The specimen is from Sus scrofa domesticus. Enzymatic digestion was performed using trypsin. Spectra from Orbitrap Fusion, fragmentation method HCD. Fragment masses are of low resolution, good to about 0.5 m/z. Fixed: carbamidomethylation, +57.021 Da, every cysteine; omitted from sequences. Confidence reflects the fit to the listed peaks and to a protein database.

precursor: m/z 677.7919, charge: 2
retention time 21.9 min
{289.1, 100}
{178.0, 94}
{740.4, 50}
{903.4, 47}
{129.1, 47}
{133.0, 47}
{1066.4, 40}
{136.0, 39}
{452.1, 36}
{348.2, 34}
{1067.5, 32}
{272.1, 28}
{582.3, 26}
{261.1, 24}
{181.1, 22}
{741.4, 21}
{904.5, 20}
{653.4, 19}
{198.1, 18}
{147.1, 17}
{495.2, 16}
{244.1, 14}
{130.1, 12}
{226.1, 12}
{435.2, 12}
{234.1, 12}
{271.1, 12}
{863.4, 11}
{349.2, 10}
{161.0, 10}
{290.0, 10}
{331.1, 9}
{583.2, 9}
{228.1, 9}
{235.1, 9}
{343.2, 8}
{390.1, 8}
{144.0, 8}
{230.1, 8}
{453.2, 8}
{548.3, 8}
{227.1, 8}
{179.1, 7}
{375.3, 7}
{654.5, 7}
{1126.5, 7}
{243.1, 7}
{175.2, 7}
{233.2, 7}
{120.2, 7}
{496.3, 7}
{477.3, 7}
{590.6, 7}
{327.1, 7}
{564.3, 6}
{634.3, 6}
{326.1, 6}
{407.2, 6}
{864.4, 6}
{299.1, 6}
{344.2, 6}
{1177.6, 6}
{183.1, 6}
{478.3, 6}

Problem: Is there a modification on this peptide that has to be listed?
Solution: No reportable modification.

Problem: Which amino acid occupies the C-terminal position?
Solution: K, lysine.

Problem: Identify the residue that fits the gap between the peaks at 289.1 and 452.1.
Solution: The gap equals 163.0 and corresponds to tyrosine (Y), which has a residue mass of 163.1.

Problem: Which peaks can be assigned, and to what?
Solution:
147.1 y1+
348.2 y3+
495.2 y4+
582.3 y5+
653.4 y6+
327.1 y6++
740.4 y7+
903.4 y8+
1066.4 y9+
289.1 b2+
452.1 b3+
129.1 y1-H2O+
243.1 y2-H2O+
244.1 y2-NH3+
331.1 y3-NH3+
477.3 y4-H2O+
564.3 y5-H2O+
1177.6 y10-NH3+
271.1 b2-H2O+
272.1 b2-NH3+
435.2 b3-NH3+
133.0 a1+
261.1 y2+ or a2+
120.2 immonium F
136.0 immonium Y
453.2 b3+ isotope
496.3 y4+ isotope
583.2 y5+ isotope
654.5 y6+ isotope
741.4 y7+ isotope
904.5 y8+ isotope
1067.5 y9+ isotope

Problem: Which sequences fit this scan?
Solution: CQYYSASFSNK, 99%

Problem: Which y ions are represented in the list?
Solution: y1, y3, y4, y5, y6, y7, y8 and y9.